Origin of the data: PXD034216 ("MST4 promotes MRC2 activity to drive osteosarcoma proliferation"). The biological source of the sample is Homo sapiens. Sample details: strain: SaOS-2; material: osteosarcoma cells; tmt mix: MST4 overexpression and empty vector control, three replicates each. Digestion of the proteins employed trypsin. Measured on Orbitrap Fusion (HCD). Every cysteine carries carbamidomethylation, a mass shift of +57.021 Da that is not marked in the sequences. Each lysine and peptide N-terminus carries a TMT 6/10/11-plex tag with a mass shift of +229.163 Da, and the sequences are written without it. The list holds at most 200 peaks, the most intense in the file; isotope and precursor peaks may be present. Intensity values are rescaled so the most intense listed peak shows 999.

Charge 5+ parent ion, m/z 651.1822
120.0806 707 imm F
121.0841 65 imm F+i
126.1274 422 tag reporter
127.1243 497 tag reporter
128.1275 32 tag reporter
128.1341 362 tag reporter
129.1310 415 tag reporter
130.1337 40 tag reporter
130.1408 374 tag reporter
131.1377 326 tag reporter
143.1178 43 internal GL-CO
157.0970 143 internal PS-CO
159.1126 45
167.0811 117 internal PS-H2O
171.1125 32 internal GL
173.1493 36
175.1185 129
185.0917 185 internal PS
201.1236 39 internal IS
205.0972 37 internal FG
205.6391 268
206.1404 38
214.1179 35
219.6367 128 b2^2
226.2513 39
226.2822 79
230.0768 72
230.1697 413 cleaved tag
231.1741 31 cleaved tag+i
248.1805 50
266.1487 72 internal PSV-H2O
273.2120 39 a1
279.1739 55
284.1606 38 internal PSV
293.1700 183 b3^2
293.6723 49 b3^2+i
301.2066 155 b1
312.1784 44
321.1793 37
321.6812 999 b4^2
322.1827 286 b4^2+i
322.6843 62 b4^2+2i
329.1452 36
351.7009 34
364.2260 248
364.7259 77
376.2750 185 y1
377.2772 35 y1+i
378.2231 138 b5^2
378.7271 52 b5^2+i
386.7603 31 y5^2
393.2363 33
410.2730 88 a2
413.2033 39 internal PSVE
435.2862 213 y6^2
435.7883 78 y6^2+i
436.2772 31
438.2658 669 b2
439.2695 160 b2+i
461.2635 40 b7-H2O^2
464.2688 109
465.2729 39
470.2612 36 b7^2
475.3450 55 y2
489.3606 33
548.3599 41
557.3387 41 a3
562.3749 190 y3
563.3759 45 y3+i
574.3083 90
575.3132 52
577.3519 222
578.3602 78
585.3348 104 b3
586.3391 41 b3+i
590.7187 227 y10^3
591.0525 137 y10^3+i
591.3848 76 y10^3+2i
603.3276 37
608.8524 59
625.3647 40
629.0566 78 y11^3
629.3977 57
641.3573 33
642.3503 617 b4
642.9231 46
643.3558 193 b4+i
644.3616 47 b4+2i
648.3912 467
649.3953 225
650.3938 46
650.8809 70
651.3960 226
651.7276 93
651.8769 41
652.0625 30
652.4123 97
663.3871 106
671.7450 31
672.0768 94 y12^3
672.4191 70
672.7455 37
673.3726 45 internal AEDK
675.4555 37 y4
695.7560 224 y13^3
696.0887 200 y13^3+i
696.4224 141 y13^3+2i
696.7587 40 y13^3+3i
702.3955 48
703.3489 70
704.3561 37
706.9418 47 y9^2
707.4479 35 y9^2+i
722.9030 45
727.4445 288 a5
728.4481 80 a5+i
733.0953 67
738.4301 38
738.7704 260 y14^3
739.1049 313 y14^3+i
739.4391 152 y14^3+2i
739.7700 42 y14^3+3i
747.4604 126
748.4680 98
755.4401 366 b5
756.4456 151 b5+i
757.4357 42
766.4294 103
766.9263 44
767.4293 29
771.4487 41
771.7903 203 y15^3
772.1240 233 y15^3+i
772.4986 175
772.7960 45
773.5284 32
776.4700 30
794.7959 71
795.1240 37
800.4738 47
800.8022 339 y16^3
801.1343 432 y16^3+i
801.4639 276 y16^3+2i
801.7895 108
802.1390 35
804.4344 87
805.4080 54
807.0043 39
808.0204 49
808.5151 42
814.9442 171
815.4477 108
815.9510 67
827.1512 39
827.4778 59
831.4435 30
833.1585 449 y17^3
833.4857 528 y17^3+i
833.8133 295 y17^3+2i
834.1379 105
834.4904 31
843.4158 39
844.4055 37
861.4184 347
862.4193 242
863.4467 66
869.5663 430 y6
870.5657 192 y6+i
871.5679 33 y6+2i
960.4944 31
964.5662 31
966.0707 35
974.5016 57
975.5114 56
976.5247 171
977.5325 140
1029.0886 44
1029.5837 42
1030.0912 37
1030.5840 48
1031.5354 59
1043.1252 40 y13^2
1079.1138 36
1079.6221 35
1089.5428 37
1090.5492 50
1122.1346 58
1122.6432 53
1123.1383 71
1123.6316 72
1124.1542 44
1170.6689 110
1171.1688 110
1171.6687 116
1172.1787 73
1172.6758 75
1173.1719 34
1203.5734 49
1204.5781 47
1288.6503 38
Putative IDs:
#1 AHFGLPSVEAEDKEGKPPISVK - confident
Modifications: only the fixed ones | Precursor error: +0.3 ppm | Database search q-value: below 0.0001 | Protein's organism: Homo sapiens | Residues whose order the peaks leave open: E14-K16